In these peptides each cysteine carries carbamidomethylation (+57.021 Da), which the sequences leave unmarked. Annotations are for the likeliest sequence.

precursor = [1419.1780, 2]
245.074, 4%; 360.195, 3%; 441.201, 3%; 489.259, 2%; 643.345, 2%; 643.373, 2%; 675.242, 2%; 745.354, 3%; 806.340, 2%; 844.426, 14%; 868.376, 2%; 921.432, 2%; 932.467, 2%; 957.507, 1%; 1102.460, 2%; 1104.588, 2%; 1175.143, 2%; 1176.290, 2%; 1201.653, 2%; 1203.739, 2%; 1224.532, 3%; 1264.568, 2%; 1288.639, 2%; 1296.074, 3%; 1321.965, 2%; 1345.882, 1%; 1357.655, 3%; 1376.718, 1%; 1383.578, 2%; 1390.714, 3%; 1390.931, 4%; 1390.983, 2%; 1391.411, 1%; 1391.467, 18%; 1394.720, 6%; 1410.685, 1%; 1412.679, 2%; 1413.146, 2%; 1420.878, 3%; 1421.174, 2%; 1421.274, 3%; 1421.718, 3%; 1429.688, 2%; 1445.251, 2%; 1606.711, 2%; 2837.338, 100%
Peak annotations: y3 = 360.195, y6 = 643.345, y8 = 844.426, y9 = 957.507, y10 = 1104.588, b2 = 245.074, y14-NH3 = 1429.688, y24-NH3++ = 1288.639, prec-NH3++ = 1410.685, prec = 2837.338
Interpretation: EDFVLDTEEAIEDGAVFLSNPSVANR - tentative, 60%; alternatively other - tentative, 40%

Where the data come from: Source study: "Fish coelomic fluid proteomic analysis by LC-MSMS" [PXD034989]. Protease: trypsin. Data were collected on timsTOF Pro.